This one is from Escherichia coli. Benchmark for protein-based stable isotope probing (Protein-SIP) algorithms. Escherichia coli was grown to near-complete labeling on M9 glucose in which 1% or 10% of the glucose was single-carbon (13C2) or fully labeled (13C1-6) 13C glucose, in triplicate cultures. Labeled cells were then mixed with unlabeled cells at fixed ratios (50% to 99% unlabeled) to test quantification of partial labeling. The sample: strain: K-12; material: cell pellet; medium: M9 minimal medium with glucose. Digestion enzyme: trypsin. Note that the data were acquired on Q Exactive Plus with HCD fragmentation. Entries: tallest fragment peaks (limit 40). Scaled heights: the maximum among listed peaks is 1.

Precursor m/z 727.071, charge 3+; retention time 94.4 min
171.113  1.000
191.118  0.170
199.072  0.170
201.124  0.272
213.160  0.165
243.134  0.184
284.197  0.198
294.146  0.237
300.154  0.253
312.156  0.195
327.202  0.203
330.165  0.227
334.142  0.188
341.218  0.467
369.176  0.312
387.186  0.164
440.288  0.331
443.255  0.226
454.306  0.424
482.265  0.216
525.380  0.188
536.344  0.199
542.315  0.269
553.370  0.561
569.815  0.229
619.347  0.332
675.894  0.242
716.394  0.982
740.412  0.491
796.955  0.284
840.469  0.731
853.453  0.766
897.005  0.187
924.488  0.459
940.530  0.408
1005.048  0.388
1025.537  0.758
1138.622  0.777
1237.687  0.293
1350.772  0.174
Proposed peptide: AVESLSLELVLTAHPTEITR (99%)
Modified residues: none
Molecular formula: C96H163N25O32
Theoretical neutral mass: 2178.1896 Da
Share of listed intensity explained: 73%
Bonds covered: 14 of 19
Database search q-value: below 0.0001
Protein match: Phosphoenolpyruvate carboxylase (ppc, Q8X743)
Residues: 125-144
Organism: Escherichia coli
Annotated peaks: 171.113 = b2; 201.124 = int(SL); 213.160 = int(LV); 243.134 = int(LE); 300.154 = b3; 312.156 = int(ESL-H2O); 330.165 = int(ESL); 369.176 = b4-H2O; 387.186 = b4; 482.265 = b5-H2O; 569.815 = y10 2+; 619.347 = y5; 675.894 = y12 2+; 716.394 = y6; 740.412 = y13 2+; 796.955 = y14 2+; 840.469 = y15 2+; 853.453 = y7; 897.005 = y16 2+; 924.488 = y8; 940.530 = y17 2+; 1005.048 = y18 2+; 1025.537 = y9; 1138.622 = y10; 1237.687 = y11; 1350.772 = y12